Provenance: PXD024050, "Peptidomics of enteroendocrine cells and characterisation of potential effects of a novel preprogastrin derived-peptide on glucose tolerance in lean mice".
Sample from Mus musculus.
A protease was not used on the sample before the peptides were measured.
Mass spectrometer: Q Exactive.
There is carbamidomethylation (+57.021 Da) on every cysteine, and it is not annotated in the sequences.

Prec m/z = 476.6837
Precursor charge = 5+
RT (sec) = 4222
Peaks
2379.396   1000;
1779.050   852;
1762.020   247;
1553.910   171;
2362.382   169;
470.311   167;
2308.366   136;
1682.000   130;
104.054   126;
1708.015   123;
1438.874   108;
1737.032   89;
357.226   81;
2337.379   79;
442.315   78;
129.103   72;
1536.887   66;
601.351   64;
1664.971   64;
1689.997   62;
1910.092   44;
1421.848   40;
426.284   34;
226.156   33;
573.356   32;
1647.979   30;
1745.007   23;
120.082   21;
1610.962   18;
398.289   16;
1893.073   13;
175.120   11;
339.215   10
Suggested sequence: RVTIMPKDIQLARRIRGERA - 0.90
Modified residues: none | Molecular formula: C101H183N37O27S | Calculated monoisotopic mass: 2378.3805 Da | Explained intensity: 79% | Backbone bonds with an ion: 6 of 19 | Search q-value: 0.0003 | Measured neutral mass: 2378.382 Da
Peak labels:
mz,ion
1438.87,y12
1553.91,y13
1682.00,y14
1779.05,y15
1910.09,y16
357.23,b3
470.31,b4
601.35,b5
1421.85,y12-NH3
1536.89,y13-NH3
1664.97,y14-NH3
1762.02,y15-NH3
1893.07,y16-NH3
339.22,b3-H2O
442.32,a4
573.36,a5
2379.40,prec
226.16,internal-PK
104.05,Imm-M